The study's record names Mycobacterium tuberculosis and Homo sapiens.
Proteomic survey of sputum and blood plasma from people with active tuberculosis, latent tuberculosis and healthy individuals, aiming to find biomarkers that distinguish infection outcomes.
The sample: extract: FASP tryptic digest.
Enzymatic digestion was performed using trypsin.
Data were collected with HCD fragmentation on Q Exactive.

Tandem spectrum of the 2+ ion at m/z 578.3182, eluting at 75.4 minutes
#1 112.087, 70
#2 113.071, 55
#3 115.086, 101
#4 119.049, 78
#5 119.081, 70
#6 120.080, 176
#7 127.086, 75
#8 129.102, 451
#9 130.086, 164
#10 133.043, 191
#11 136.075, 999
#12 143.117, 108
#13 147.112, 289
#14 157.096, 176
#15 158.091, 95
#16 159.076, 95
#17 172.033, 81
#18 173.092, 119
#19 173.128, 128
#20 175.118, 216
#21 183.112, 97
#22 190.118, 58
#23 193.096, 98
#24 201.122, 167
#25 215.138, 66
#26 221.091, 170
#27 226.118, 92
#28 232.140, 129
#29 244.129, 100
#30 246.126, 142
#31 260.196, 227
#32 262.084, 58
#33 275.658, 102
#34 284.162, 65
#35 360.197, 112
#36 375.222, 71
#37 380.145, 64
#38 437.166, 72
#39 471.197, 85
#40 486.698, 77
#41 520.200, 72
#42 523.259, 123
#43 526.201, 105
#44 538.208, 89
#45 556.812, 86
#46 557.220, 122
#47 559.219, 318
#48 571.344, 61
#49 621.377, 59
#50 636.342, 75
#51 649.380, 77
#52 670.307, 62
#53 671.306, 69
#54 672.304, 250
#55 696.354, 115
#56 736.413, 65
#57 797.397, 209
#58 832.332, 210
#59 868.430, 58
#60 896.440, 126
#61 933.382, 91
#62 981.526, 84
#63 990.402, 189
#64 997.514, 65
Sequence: (carb)-VRGPPVSC(cam)IK (doubtful, 30%)
Neutral mass: 1154.622 Da
What each peak is:
* 147.11 = y1
* 260.20 = y2
* 275.66 = b5++
* 649.38 = b6
* 736.41 = b7
* 896.44 = b8
* 129.10 = y1-H2O
* 130.09 = y1-NH3
* 360.20 = b7-NH3++
* 115.09 = a1
* 112.09 = Imm-R-NH3
* 133.04 = Imm-C(cam)